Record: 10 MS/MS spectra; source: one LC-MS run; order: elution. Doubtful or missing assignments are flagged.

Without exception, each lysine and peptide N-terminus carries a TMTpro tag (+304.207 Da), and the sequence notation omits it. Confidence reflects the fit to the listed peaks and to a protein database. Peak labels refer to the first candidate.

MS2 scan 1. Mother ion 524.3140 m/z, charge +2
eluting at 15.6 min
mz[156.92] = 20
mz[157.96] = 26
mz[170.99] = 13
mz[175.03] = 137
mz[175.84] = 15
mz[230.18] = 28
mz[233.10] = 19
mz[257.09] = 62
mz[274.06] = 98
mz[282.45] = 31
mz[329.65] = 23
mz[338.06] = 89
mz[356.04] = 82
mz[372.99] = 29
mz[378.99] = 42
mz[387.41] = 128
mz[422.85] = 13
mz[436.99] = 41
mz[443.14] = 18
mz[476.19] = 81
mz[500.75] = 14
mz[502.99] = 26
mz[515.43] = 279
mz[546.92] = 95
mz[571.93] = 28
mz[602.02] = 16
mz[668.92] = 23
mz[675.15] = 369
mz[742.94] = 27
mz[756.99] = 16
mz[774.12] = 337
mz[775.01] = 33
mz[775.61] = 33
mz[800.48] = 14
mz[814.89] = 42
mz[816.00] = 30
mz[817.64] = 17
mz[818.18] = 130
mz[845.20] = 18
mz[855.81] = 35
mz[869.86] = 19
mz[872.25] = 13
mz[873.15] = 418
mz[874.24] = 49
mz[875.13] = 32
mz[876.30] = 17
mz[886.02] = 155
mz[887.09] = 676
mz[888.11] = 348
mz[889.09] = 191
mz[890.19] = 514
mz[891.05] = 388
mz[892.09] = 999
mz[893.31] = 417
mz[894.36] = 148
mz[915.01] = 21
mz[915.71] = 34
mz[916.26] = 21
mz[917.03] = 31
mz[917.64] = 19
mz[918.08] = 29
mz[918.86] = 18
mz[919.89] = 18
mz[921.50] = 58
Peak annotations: 175.03 [y1 +R] | 274.06 [y2 +V] | 372.99 [y3 +V] | 476.19 [b2 +GN] | 546.92 [b3 +A] | 675.15 [b4 +Q] | 774.12 [b5 +V] | 873.15 [b6 +V] | 156.92 [y1-H2O] | 157.96 [y1-NH3] | 257.09 [y2-NH3] | 356.04 [y3-NH3] | 515.43 [p-H2O++] | 775.01 [b5 M+1] | 874.24 [b6 M+1]
Possible identities:
  GNAQVVR: low
Neutral mass: 1046.613 Da

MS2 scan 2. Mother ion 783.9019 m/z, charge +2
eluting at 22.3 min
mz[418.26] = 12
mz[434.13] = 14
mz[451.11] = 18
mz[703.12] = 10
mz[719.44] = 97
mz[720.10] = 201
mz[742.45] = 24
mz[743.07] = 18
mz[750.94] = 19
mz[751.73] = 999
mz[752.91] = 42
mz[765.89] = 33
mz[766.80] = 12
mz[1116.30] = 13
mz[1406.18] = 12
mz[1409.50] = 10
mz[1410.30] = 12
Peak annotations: 451.11 [y1 +K]
Possible identities:
  ESEM(ox)M(ox)TAK: low
Neutral mass: 1565.789 Da

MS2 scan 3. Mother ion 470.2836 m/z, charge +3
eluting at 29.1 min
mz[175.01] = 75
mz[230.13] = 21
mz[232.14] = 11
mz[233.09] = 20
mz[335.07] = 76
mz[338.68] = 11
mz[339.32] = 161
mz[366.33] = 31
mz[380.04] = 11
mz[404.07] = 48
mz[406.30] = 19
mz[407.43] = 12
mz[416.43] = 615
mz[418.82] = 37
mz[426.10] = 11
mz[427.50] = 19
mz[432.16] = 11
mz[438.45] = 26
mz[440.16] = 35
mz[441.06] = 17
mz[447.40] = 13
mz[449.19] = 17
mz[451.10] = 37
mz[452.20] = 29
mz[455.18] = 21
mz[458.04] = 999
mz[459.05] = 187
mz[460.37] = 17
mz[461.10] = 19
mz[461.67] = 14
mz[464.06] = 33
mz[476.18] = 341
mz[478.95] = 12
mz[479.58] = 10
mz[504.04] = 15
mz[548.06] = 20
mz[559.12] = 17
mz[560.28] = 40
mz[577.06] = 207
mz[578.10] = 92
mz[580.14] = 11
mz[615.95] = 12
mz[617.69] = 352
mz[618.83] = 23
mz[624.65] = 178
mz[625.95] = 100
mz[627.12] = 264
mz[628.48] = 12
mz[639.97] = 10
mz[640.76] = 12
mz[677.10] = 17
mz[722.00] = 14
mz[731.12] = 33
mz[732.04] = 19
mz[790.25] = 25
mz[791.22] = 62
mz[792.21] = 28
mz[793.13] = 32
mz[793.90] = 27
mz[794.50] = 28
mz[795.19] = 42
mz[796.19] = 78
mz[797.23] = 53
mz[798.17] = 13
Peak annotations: 175.01 [y1 +R] | 458.04 [y4 +PAD] | 404.07 [b1 +V] | 418.82 [b2++ +K] | 476.18 [b3++ +D] | 560.28 [b5++ +PA] | 617.69 [b6++ +D] | 459.05 [y4 M+1]
Possible identities:
  VKDPADR: low
Neutral mass: 1407.829 Da

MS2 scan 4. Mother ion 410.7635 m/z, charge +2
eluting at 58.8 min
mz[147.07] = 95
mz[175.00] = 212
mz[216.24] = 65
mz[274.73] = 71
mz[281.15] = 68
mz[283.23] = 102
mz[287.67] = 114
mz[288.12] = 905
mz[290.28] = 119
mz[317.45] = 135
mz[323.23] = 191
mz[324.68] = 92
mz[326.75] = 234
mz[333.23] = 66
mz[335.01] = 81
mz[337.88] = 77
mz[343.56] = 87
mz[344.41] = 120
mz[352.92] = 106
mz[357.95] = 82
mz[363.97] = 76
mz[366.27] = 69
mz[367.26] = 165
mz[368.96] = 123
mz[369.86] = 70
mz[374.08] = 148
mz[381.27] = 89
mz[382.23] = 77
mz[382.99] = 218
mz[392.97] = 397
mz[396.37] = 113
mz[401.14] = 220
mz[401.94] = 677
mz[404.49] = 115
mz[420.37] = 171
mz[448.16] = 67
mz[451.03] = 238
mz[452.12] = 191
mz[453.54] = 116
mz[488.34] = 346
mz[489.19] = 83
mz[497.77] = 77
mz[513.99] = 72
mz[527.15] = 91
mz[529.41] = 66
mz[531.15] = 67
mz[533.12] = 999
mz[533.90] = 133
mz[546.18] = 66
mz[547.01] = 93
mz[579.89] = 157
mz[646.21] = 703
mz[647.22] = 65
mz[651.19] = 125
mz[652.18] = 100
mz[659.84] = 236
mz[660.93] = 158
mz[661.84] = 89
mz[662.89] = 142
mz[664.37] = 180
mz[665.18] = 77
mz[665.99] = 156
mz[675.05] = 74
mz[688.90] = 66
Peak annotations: no ion series assigned
Possible identities: unassigned
Neutral mass: 819.512 Da

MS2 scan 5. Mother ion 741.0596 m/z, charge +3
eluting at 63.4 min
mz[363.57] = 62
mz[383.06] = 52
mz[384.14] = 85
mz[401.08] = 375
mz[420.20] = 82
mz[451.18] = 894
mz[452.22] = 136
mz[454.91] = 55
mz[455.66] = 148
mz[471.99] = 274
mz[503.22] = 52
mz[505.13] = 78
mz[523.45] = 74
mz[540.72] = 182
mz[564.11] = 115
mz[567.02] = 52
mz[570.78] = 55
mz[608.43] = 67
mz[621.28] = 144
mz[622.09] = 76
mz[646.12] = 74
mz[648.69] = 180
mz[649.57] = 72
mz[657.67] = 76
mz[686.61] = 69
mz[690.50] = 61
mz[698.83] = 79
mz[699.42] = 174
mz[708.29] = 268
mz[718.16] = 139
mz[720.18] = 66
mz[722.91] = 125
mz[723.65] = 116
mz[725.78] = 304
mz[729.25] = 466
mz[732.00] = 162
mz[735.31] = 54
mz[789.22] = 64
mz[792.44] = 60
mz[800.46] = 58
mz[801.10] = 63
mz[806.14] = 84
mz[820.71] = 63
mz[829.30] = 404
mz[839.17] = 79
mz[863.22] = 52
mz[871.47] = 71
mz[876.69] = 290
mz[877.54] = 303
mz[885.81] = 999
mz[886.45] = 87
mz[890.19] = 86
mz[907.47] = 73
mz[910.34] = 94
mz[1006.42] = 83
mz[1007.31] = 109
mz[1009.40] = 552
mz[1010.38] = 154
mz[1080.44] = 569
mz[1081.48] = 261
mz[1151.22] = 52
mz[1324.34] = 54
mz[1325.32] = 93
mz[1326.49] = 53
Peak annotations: 451.18 [y1 +K] | 564.11 [y2 +L] | 621.28 [y3 +G] | 907.47 [y6 +TAN] | 1007.31 [b7] | 657.67 [b10++ +GSY] | 708.29 [b11++ +T] | 829.30 [b14++ +ANG] | 885.81 [b15++ +L] | 648.69 [b10-H2O++] | 699.42 [b11-H2O++] | 452.22 [y1 M+1] | 622.09 [y3 M+1]
Possible identities:
  NSQNTGTGSYTANGLK: very high
PTMs: only the fixed ones
Mass error: -2.8 ppm
Explained intensity: 35%
Bond coverage: 6 of 15
Species: Bacillus phage
Neutral mass: 2220.157 Da
Stretches of unproven order: N1-T7, G8-Y10, A12-N13

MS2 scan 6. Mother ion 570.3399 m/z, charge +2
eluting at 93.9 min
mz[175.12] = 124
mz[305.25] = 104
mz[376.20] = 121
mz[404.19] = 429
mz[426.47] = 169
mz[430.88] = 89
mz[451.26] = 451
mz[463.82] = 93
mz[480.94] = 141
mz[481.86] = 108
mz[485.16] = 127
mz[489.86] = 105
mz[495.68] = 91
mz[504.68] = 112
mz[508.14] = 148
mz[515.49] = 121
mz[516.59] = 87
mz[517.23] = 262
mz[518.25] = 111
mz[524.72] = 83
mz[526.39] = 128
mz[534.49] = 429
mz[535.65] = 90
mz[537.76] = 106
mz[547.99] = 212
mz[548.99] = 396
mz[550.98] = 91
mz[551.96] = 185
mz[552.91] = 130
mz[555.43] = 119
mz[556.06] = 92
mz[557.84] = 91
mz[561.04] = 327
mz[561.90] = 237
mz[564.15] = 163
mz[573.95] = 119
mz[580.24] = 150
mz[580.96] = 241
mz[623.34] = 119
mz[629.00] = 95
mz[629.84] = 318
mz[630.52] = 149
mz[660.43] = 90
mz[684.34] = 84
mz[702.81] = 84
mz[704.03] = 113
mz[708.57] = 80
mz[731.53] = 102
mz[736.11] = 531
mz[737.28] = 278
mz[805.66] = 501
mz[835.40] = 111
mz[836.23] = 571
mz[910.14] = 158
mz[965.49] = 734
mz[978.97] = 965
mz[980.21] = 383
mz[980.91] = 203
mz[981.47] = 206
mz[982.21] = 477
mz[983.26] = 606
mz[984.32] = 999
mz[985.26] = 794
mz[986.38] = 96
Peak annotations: 175.12 [y1 +R] | 736.11 [y6] | 404.19 [b1 +V] | 517.23 [b2 +L] | 965.49 [b6] | 376.20 [a1] | 561.04 [p-H2O++] | 518.25 [b2 M+1]
Possible identities:
  VLGYVER: moderate
Neutral mass: 1138.665 Da

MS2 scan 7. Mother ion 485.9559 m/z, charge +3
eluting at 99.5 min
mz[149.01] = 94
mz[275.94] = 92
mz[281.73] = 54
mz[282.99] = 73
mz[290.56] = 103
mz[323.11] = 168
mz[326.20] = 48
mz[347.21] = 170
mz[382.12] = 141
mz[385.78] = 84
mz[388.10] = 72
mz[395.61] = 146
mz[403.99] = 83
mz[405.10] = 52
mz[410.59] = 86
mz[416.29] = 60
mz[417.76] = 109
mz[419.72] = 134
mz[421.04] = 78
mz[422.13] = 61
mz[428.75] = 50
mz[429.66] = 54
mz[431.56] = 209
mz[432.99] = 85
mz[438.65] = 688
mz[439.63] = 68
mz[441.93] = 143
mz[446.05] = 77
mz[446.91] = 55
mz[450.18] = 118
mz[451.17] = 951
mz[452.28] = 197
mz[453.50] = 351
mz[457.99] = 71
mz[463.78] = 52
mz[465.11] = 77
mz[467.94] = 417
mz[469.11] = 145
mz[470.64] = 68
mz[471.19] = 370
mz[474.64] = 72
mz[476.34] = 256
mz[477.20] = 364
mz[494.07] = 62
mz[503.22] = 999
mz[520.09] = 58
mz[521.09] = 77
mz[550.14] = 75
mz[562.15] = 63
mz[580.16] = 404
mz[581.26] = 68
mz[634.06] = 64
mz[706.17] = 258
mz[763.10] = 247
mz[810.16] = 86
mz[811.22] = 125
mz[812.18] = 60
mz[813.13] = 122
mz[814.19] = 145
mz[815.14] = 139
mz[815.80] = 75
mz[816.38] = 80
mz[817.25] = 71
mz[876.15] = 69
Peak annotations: 451.17 [y1 +K] | 580.16 [y2 +E] | 290.56 [y2++] | 347.21 [y3++ +L] | 476.34 [y5++ +EE] | 763.10 [b4] | 382.12 [b4++] | 438.65 [b5++ +L] | 503.22 [b6++ +E] | 562.15 [y2-H2O] | 477.20 [a2] | 452.28 [y1 M+1] | 581.26 [y2 M+1]
Possible identities:
  SLEELEK: low
Neutral mass: 1454.846 Da

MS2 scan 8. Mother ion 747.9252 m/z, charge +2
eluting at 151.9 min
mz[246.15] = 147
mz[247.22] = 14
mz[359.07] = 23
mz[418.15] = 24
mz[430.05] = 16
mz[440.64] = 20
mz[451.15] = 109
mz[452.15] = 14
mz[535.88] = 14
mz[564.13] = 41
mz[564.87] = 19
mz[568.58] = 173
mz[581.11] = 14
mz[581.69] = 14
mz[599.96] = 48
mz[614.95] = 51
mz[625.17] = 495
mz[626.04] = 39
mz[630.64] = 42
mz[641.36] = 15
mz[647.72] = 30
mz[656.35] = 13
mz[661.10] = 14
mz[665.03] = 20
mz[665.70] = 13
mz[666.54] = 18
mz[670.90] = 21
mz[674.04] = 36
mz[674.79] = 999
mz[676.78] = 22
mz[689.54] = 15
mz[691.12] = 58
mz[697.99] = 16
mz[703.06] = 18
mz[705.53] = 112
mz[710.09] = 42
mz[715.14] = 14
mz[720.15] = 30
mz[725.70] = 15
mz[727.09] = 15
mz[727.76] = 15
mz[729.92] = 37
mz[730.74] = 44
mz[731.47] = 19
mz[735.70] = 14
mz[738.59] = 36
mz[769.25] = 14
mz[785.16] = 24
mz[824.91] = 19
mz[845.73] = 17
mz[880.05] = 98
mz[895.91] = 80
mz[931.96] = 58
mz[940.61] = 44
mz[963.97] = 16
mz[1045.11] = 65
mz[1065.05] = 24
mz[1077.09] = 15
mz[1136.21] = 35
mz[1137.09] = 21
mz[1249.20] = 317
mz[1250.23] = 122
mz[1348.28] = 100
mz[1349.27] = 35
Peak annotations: no ion series assigned
Possible identities: unassigned
Neutral mass: 1493.836 Da

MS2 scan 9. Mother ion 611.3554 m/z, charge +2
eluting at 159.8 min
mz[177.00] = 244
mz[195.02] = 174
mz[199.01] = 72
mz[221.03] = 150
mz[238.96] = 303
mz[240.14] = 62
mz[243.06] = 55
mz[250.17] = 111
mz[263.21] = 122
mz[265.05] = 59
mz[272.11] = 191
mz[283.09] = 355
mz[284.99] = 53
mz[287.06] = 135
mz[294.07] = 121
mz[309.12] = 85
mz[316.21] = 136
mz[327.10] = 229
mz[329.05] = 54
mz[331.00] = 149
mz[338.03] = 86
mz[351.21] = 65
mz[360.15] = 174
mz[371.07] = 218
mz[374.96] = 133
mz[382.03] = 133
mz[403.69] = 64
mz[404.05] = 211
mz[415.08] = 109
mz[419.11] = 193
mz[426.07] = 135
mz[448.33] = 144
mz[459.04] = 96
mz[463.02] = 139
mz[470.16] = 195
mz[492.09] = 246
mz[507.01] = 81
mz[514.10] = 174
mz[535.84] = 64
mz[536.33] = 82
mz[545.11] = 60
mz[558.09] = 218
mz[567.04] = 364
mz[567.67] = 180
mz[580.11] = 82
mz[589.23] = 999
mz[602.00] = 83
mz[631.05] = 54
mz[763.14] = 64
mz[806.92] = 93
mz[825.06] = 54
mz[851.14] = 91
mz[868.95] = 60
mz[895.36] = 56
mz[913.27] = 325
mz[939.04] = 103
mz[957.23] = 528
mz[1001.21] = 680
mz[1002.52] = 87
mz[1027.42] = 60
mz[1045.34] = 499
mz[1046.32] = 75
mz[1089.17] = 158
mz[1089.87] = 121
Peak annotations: no ion series assigned
Possible identities: unassigned
Neutral mass: 1220.696 Da

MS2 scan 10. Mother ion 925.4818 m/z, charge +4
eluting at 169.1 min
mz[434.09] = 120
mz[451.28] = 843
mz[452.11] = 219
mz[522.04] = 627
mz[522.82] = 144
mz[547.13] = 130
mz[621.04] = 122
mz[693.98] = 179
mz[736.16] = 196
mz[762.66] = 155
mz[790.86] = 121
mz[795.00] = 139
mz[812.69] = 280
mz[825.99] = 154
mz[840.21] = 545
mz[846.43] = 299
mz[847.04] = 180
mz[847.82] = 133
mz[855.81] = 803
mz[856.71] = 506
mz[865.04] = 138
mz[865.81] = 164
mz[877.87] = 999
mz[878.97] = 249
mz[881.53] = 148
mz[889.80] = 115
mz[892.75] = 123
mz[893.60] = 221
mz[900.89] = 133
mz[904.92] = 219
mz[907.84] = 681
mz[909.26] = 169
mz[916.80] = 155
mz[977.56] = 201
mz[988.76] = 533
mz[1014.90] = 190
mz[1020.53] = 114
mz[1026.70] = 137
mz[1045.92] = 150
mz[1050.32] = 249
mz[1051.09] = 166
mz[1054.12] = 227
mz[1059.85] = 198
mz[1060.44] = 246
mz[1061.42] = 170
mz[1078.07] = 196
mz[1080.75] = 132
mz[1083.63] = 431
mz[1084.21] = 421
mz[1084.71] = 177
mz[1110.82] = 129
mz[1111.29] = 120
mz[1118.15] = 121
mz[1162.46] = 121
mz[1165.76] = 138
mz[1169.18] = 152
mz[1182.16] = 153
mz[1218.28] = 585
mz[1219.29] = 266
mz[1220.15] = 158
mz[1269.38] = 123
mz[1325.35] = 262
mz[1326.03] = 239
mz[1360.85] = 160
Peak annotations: 451.28 [y1 +K] | 522.04 [y2 +A] | 621.04 [y3 +V] | 736.16 [y4 +D] | 1050.32 [y7 +ANE] | 762.66 [b11++] | 855.81 [b13++ +SV] | 1110.82 [b18++] | 1218.28 [b20++ +DV] | 1325.35 [b22++ +TI] | 1360.85 [b23++ +A] | 434.09 [y1-NH3] | 452.11 [y1 M+1]
Possible identities:
  YAVTFNNSHGESVPSNIVDVTIANEDVAK: very high
PTMs: only the fixed ones
Mass error: -2.8 ppm
Explained intensity: 28%
Bond coverage: 10 of 28
Species: Bacillus phage
Neutral mass: 3697.898 Da
Stretches of unproven order: Y1-E11, S12-V13, P14-V18, D19-V20, T21-I22, N24-E25

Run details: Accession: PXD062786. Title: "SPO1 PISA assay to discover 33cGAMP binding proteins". Organism(s): Bacillus phage SPO1. Sample details: material: phage-infected cell lysate; extract: soluble protein after heat treatment (PISA); multiplexed conditions: buffer control, 3′3′-cGAMP 200 µM, 3′3′-cGG 200 µM; heat gradient 48–58 °C. The proteins underwent trypsin digestion. Instrument: Orbitrap Eclipse (fragmentation by CID). The fragment scans are low resolution (about ±0.5 m/z).